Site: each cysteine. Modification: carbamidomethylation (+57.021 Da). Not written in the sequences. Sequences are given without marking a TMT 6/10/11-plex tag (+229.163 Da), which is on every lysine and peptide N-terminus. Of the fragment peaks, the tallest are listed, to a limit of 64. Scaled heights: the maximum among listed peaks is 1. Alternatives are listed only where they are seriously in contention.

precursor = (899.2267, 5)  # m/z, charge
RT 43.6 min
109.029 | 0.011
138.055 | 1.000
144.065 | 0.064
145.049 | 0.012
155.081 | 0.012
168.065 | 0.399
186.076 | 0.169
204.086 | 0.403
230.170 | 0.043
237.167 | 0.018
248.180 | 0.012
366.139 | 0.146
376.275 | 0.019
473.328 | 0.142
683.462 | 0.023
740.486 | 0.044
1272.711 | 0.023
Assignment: none found

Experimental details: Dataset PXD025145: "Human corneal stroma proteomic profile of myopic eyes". Biological source: Homo sapiens. The sample: run type: fraction series; material: corneal stroma tissue (surgical lenticule); clinical group: myopia; tmt channels: low myopia (3 pools) and high myopia (3 pools); fraction: fraction 11. Protein digestion was performed with trypsin. Mass spectrometer: Q Exactive. Fragmentation method: HCD.